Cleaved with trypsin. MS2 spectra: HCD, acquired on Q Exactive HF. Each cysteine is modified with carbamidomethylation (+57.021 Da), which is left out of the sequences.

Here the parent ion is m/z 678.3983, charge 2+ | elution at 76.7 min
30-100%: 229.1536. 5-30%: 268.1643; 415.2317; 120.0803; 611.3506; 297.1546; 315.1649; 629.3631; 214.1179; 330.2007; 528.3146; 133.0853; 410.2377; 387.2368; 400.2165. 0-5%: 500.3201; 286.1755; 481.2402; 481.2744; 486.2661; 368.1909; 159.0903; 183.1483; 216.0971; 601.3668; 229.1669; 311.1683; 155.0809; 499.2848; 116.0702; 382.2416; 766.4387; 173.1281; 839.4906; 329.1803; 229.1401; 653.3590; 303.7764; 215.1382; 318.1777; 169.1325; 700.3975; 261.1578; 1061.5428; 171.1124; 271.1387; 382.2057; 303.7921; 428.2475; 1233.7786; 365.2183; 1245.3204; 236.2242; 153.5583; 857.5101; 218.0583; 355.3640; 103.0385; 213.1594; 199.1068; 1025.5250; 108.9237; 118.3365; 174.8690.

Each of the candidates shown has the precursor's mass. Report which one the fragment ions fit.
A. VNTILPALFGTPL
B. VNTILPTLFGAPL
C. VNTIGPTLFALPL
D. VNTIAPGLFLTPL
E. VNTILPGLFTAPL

The answer is D. Totals of matched b and y ions: 5 for A, 4 for B, 4 for C, 9 for D and 4 for E.

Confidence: 0.99
Annotated peaks:
m/z 229.1536: y(2)
m/z 268.1643: PGL internal
m/z 415.2317: PGLF internal
m/z 120.0803: immonium F
m/z 297.1546: b(3)-18
m/z 315.1649: b(3)
m/z 629.3631: PGLFLT internal
m/z 214.1179: b(2)
m/z 330.2007: y(3)
m/z 528.3146: PGLFL internal
m/z 410.2377: b(4)-18
m/z 400.2165: NTIA internal
m/z 286.1755: TIA internal
m/z 481.2744: b(5)-18
m/z 216.0971: NT internal
m/z 311.1683: NTI-18 internal
m/z 155.0809: PG internal
m/z 499.2848: b(5)
m/z 766.4387: b(8)
m/z 839.4906: y(8)-18
m/z 329.1803: NTI internal
m/z 653.3590: b(7)
m/z 215.1382: TI internal
m/z 318.1777: GLF internal
m/z 261.1578: LF internal
m/z 171.1124: GL internal
m/z 428.2475: b(4)
m/z 857.5101: y(8)
m/z 199.1068: TP internal